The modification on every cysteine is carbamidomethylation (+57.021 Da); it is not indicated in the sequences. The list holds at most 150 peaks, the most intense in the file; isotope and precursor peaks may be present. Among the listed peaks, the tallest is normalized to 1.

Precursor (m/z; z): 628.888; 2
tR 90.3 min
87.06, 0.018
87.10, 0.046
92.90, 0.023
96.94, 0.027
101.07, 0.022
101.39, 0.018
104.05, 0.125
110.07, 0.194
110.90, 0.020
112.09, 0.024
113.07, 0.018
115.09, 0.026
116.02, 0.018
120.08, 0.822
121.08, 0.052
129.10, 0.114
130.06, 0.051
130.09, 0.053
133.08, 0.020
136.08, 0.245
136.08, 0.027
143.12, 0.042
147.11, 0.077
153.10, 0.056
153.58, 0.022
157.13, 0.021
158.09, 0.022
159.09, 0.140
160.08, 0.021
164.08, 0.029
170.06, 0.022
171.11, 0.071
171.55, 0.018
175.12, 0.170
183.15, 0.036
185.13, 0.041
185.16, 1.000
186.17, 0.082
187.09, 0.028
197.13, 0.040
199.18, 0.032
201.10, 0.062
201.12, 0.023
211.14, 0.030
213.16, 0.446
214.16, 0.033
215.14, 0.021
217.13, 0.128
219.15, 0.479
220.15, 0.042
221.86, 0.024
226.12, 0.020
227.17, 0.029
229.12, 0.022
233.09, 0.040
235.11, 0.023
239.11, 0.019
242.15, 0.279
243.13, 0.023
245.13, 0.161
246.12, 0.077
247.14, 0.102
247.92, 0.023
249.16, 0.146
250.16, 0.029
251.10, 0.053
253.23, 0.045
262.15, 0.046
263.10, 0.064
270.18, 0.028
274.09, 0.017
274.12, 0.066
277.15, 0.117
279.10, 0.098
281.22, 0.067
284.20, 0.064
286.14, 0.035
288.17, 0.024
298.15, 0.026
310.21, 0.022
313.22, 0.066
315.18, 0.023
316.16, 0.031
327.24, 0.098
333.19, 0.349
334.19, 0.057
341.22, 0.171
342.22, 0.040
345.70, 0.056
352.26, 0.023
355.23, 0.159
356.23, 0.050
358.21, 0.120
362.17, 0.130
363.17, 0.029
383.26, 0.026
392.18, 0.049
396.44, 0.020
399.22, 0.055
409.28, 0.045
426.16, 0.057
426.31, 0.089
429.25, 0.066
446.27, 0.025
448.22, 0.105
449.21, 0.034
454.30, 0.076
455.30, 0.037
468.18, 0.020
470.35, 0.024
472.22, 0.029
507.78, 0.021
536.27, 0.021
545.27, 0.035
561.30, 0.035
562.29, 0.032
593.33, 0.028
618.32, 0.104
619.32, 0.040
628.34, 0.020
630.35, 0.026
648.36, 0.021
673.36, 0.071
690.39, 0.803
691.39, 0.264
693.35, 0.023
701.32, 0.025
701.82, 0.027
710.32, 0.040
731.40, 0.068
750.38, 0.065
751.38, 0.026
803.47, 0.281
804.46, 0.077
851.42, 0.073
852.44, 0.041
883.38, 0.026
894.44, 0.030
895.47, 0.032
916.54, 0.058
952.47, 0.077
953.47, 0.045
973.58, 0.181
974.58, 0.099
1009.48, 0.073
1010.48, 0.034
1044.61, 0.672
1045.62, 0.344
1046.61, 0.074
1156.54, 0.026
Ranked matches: {"VIAGLLPFLASR": "near certain"}
Mods: none
Formula: C60H101N15O14
Calculated monoisotopic mass: 1255.7652 Da
Bonds covered: 10 of 11
From protein: Pup deamidase/depupylase (dop, A0A0K2G8D5)
Protein's organism: Nitrospira moscoviensis
Order taken from the database: V1-I2
Fragment annotation: imm R-17 = 112.09, imm F = 120.08, imm F M+1 = 121.08, int(GL-28) = 143.12, int(IA-28) = 157.13, y1-17 = 158.09, int(GL) = 171.11, y1 = 175.12, int(LP-28) = 183.15, int(IA) = 185.13, a2 = 185.16, a2 M+1 = 186.17, int(LL-28) = 199.18, int(LP) = 211.14, b2 = 213.16, b2 M+1 = 214.16, int(PF-28) = 217.13, int(LL) = 227.17, int(IAG) = 242.15, int(PF) = 245.13, y2 = 262.15, b3 = 284.20, a4 = 313.22, y3-18 = 315.18, y3 = 333.19, y3 M+1 = 334.19, b4 = 341.22, b4 M+1 = 342.22, y6^2+ = 345.70, int(IAGL) = 355.23, int(IAGL) M+1 = 356.23, int(LPF) = 358.21, a5 = 426.31, y4-17 = 429.25, y4 = 446.27, b5 = 454.30, b5 M+1 = 455.30, y5 = 593.33, y6-17 = 673.36, y6 = 690.39, y6 M+1 = 691.39, y7 = 803.47, y9 = 973.58, y9 M+1 = 974.58, y10 = 1044.61, y10 M+1 = 1045.62

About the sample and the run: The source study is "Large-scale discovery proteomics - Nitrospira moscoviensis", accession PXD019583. The specimen is from Nitrospira moscoviensis. Conditions of this sample: run type: fraction series; strain: M-1; genome: NZ_CP011801.1; material: cells; medium: NOB mineral salts medium with nitrite; setting: membrane bioreactor, steady state; extract: soluble protein fraction, high pH reversed-phase fractionated; fraction: high pH fraction 8. The protein sample was treated with trypsin for digestion. The mass spectrometer used for acquisition was Q Exactive.